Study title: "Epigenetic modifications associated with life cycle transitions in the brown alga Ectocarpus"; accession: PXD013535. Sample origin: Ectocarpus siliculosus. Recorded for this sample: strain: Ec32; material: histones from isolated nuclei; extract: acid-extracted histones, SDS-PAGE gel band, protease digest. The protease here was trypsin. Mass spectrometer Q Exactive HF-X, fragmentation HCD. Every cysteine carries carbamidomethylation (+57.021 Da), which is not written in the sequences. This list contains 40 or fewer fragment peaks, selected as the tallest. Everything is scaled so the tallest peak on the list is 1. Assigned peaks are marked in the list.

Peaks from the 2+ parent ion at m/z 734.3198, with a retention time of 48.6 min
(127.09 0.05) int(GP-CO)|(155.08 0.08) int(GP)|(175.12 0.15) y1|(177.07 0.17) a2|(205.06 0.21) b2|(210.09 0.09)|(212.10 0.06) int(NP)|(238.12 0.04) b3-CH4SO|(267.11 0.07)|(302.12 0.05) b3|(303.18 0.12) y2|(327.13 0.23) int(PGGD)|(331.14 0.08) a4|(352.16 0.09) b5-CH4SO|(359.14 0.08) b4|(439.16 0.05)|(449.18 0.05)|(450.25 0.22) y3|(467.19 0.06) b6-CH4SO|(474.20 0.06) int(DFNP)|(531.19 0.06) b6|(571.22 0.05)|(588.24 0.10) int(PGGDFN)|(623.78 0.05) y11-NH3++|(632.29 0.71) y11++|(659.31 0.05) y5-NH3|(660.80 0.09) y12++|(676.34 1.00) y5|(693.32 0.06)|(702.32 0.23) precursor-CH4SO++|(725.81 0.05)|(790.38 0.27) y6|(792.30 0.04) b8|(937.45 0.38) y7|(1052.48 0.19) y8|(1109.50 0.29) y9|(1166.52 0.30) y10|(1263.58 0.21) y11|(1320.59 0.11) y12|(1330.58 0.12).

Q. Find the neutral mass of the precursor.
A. 1466.625 Da [(m/z − 1.00728) × 2].

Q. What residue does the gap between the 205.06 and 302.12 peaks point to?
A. Observed difference: 97.06. Matching residue: proline (P). Residue mass: 97.05.

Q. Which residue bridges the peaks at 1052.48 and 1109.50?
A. A difference of 57.02 is observed; it matches glycine (G), residue mass 57.02.

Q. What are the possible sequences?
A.
1. M[Oxidation]GPGGDFNPEFQR (prob. 99%)

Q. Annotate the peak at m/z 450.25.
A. The peak at m/z 450.25 comes from y3, that is, the last 3 residues (FQR), charge 1+.

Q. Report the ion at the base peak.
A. m/z 676.34 is identified as y5, representing the last 5 residues (PEFQR), charge 1+.

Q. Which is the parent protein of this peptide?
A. Plectin/eS10 N-terminal domain-containing protein (Esi_0071_0067, D7G639), residues 129 to 141.